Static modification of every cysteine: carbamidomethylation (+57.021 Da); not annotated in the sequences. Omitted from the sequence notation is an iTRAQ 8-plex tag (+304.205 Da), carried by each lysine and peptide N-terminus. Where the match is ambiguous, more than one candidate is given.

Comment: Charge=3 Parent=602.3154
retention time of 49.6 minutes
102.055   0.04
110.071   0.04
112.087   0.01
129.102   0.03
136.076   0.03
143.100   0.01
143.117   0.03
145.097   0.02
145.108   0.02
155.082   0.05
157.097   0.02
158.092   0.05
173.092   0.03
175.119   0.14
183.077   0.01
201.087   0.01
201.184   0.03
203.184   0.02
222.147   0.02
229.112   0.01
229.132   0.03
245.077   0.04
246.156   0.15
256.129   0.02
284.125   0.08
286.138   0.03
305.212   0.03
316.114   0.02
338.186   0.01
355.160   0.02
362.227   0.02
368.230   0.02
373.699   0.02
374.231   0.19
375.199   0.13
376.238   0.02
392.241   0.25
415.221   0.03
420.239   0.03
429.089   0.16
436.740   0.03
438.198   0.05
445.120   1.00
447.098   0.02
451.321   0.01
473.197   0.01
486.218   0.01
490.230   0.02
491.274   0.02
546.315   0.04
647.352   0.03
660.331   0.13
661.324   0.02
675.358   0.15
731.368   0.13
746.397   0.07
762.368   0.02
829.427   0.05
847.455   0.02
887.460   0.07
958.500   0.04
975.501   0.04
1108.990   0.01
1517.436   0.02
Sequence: SPGEATAGVAGLDEAR (confidence 99%)
Mods: only the fixed ones; Matched intensity: 45%; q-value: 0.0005; Source protein: Lysine-specific demethylase 4B (Kdm4b, M0RB75); Observed mass: 1803.924 Da
Interpreted peaks:
  392.241 b1
  675.358 b4
  246.156 y2
  175.119 y1
  731.368 y7
  660.331 y6
  375.199 y3
  284.125 int. PGE
  887.460 y9
  746.397 b5
  829.427 b6-H2O
  158.092 y1-NH3
  975.501 b8
  546.315 b3
  958.500 y10
  102.055 immonium E
  229.132 y2-NH3
  305.212 intact tag
  286.138 int. GLD
  490.230 y4
  661.324 y6 13C
  316.114 int. DEA
  355.160 int. PGEA
  847.455 b6
  473.197 y4-NH3
  112.087 immonium R-NH3

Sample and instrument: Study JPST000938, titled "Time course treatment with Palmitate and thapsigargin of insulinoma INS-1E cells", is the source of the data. The origin of the sample is Rattus rattus. Proteolysis: trypsin. Acquisition details: instrument LTQ Orbitrap Velos, fragmentation HCD.